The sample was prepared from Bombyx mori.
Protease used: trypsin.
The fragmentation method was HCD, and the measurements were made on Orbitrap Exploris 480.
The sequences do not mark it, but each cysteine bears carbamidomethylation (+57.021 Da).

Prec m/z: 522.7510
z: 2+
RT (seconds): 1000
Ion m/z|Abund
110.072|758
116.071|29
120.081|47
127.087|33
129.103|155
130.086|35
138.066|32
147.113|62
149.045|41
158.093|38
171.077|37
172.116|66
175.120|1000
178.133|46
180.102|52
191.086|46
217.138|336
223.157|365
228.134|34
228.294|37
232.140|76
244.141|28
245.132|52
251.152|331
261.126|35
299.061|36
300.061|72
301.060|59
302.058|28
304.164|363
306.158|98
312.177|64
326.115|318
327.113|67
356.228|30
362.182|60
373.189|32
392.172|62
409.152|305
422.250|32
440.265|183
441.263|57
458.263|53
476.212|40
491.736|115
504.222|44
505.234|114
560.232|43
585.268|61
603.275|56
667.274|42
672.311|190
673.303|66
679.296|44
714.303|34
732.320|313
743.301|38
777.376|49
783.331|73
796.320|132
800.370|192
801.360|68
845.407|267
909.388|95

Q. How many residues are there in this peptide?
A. Number of residues: 9.

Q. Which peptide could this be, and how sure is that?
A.
- MIQSSGEHR - 0.95

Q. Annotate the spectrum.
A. imm H (110.072); y1-NH3+ (158.093); y1+ (175.120); a2+ (217.138); b2+ (245.132); y2+ (312.177); b3+ (373.189); y7-NH3++ (392.172); y5+ (585.268); y6+ (672.311); y7-NH3+ (783.331); y7+ (800.370)

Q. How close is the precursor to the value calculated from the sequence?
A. The m/z should be 522.7482 in theory, so the error is +5.4 ppm.

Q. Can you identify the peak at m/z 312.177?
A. Assignment for m/z 312.177: y2+, i.e. the last 2 residues (HR), charge 1+.

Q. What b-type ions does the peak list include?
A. b2 and b3.

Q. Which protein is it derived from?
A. Aspartate--tRNA ligase, cytoplasmic (A0A8R2M3E1), residues 62 to 70.